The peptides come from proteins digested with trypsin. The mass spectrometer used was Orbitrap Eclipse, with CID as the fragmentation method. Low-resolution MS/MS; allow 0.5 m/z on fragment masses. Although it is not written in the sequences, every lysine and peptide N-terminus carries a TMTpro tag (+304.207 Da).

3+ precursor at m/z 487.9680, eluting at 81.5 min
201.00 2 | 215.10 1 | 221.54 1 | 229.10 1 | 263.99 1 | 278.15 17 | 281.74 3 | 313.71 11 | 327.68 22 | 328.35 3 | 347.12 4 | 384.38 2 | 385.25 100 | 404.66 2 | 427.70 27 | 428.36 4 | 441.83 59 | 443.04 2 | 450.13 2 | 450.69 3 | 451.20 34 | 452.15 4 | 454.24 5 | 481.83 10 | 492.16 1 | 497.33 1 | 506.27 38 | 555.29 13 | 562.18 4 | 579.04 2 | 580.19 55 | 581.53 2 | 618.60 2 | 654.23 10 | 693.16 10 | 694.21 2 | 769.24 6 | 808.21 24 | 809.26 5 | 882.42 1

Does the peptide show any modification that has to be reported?
No, nothing to report.

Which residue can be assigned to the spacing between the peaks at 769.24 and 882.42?
Gap of 113.18 observed, consistent with residue mass 113.08 for leucine or isoleucine (L/I).

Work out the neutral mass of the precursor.
The value is 1460.882 Da, the product of (m/z − 1.00728) and 3.

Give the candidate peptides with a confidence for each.
HIVDIEK
Est. probability: 0.99

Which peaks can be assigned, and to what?
y1+: 451.20
y2+: 580.19
y3+: 693.16
y3++: 347.12
y4+: 808.21
y5++: 454.24
b2+: 555.29
b2++: 278.15
b3+: 654.23
b3++: 327.68
b4+: 769.24
b4++: 385.25
b5+: 882.42
b5++: 441.83
b6++: 506.27
y2-H2O+: 562.18
p-H2O+++: 481.83
y1+ M+1: 452.15
y3+ M+1: 694.21
y4+ M+1: 809.26